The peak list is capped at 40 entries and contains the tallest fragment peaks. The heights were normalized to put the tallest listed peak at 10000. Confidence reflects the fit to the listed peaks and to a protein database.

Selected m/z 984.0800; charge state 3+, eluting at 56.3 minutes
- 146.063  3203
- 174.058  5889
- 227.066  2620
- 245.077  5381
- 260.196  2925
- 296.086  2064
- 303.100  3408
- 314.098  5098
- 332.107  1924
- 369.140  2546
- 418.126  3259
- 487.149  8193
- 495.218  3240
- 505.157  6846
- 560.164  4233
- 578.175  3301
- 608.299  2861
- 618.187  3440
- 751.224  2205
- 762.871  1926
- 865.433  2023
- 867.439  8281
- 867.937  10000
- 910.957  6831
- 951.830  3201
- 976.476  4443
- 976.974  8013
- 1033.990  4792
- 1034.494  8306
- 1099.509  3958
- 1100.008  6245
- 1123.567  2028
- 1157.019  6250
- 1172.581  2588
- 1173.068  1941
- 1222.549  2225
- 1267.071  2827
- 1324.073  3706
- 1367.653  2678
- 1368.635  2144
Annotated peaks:
- 260.196: y2
- 762.871: y12(2+)
- 867.937: y14(2+)
- 976.974: y16(2+)
- 1034.494: y17(2+)
- 1100.008: y18(2+)
- 1324.073: y22(2+)
- 1368.635: y11
Peptide: [Carbamyl]-MEDSMDMDMSPLRPQNYLFGC[Carbamidomethyl]ELK
Confidence: 0.90
Bonds covered: 8 of 23; From protein: Nucleophosmin (NPM1, P06748); Protein positions: 1-24; Precursor neutral mass: 2949.218 Da

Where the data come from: The sample was obtained from Homo sapiens. Digestion was done with trypsin. Fragment ions were generated by HCD.